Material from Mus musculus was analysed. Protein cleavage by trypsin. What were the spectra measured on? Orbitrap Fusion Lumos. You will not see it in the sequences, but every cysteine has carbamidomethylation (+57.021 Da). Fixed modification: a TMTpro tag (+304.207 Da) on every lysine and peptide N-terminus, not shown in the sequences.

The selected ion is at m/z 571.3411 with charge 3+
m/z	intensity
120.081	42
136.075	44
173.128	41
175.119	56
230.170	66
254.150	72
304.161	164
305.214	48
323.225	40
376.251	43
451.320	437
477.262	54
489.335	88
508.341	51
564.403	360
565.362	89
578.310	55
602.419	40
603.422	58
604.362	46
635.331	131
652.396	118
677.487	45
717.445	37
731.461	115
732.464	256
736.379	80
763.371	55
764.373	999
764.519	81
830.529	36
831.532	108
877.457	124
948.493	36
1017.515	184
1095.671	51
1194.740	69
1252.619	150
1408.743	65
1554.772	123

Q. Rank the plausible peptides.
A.
#1 GDTGEIASLLK, 99%

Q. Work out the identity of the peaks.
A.
ion	m/z
whole tag	305.214
y1	451.320
b2	477.262
y2	564.403
b3	578.310
b4	635.331
y3	677.487
a5	736.379
b5	764.373
y4	764.519
b6	877.457
b7	948.493
b8-H2O	1017.515
Probably co-isolated: ALLEVVQSGGK [z=3] - b2 489.335, y2 508.341, y3 565.362, b3 602.419, y4 652.396, b4 731.461, b5 830.529